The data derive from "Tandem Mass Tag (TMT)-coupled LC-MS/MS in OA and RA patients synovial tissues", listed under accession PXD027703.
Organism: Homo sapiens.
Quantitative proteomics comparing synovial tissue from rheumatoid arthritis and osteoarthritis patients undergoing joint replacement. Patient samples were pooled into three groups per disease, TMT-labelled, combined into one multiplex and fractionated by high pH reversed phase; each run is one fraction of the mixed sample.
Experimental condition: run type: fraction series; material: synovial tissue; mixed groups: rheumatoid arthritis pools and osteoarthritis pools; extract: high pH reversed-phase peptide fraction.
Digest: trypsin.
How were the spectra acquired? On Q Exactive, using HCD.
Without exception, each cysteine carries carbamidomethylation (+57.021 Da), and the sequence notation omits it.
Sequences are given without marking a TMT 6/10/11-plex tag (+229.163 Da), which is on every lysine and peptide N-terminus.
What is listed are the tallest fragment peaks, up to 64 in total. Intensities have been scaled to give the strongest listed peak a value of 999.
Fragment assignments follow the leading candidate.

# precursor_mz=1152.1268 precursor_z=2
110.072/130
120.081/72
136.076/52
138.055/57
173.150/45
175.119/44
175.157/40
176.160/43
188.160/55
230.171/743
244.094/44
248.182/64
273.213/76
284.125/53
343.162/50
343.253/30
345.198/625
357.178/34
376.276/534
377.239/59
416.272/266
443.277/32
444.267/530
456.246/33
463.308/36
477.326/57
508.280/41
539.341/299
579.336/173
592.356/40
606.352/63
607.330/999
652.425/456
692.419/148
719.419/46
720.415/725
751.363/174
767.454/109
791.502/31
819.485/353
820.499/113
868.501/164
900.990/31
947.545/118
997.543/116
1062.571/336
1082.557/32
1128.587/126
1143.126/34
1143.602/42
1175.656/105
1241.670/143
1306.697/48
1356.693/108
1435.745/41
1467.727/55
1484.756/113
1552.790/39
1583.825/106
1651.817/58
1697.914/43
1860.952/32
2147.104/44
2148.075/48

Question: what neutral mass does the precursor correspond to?
2302.239 Da = 2 × (m/z − 1.00728).

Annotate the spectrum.
376.276 y1 +K | 539.341 y2 +Y | 652.425 y3 +L | 767.454 y4 +D | 868.501 y5 +T | 997.543 y6 +E | 1128.587 y7 +M | 1241.670 y8 +L | 1356.693 y9 +D | 1484.756 y10 +Q | 1583.825 y11 +V | 345.198 b1 +D | 444.267 b2 +V | 607.330 b3 +Y | 720.415 b4 +I | 819.485 b5 +V | 947.545 b6 +Q | 1062.571 b7 +D | 1175.656 b8 +L | 1306.697 b9 +M | 1435.745 b10 +E | 1651.817 b12 +TD | 1467.727 y10-17 | 416.272 a2 | 579.336 a3 | 692.419 a4 | 1143.602 precursor-17(2+) | 244.094 internal-QD | 343.162 internal-VQD | 357.178 internal-QDL | 456.246 internal-IVQD | 136.076 Y immonium | 230.171 cleaved tag

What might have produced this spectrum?
DVYIVQDLMETDLYK [probable]